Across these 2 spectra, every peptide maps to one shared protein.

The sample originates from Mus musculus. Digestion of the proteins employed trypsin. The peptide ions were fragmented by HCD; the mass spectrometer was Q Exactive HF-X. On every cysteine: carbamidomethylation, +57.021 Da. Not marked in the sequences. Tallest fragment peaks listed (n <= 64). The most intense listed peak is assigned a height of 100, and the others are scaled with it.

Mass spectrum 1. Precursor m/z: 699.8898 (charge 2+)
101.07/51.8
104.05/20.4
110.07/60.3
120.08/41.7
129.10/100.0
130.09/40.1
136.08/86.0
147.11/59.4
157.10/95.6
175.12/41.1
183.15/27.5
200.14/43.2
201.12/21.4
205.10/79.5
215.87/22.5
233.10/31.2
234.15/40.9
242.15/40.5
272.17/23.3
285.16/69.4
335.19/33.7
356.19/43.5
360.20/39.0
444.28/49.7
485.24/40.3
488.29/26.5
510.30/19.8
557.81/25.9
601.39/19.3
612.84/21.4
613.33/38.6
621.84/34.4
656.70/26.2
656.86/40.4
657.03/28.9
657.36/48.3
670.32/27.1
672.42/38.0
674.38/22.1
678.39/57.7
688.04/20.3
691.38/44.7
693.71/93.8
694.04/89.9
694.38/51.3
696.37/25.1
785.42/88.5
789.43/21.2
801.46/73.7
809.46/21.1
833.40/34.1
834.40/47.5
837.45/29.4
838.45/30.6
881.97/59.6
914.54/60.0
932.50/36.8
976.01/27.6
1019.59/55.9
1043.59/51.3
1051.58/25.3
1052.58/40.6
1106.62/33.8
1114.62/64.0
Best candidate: [+43.0058]-LQAEIEALKGQR
How sure: good, 90%
Peak annotations:
129.10 → a(1)
157.10 → b(1)
801.46 → y(7)
285.16 → b(2)
1114.62 → y(10)
914.54 → y(8)
101.07 → imm. Q
1043.59 → y(9)
691.38 → precursor-NH3^2
356.19 → b(3)
175.12 → y(1)
485.24 → b(4)
360.20 → y(3)
613.33 → y(11)-NH3^2
621.84 → y(11)^2
488.29 → y(4)
557.81 → y(10)^2

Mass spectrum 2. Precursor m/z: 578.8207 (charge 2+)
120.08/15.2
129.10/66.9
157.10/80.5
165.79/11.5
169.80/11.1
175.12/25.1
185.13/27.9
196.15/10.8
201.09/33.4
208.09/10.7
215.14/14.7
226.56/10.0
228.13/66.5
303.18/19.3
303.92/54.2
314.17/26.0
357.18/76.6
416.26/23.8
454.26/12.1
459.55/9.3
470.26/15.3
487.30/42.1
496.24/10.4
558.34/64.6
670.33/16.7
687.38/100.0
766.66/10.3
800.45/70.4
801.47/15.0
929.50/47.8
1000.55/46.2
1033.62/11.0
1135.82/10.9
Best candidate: [+43.0058]-LAELEAALQR
How sure: good, 90%
Peak annotations:
687.38 → y(6)
157.10 → b(1)
357.18 → b(3)
800.45 → y(7)
129.10 → a(1)
228.13 → b(2)
558.34 → y(5)
929.50 → y(8)
1000.55 → y(9)
487.30 → y(4)
201.09 → internal-AE
185.13 → internal-AL
314.17 → internal-AEL
175.12 → y(1)
416.26 → y(3)
303.18 → y(2)
670.33 → b(6)
470.26 → b(4)

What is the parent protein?
Keratin, type II cytoskeletal 8 (Krt8, P11679).

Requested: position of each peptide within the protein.
LQAEIEALKGQR (323-334), LAELEAALQR (359-368).

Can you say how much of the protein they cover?
Coverage 4% (22/490 residues).